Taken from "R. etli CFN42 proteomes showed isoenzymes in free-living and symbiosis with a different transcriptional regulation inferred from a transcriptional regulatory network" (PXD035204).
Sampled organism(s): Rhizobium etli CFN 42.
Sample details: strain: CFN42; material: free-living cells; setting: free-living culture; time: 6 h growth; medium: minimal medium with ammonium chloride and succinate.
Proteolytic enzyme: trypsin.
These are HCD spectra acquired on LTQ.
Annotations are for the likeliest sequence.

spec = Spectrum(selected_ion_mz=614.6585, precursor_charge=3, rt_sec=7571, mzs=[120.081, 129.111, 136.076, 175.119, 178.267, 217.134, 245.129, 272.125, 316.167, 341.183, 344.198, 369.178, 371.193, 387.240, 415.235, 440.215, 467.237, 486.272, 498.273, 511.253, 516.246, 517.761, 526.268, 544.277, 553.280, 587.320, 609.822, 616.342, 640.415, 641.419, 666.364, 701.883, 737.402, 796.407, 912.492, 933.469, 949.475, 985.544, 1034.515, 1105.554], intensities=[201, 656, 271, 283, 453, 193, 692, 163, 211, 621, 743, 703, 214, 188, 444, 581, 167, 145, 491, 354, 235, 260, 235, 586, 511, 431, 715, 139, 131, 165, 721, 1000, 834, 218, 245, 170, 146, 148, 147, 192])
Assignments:
y1 +R	175.119
y7	796.407
y8 +H	933.469
y8(2+)	467.237
y9 +T	1034.515
y9(2+)	517.761
y10 +A	1105.554
y10(2+)	553.280
y11(2+) +I	609.822
y12(2+) +L	666.364
y13(2+) +A	701.883
y14(2+) +A	737.402
b4	369.178
b5 +A	440.215
b6 +A	511.253
y10-H2O(2+)	544.277
a4	341.183
int. ELAG	371.193
First choice: [Gln->pyro-Glu]-QSGLAALIATHNHELAGR
Match confidence: confident
Also possible: none
Mods: cyclisation to pyroglutamate on the N-terminus; Theoretical neutral mass: 1840.9544 Da; Precursor error: -0.4 ppm; Intensity explained: 55%; Neutral mass: 1840.954 Da; Order not shown by the fragments: Q1-L4, N12-G17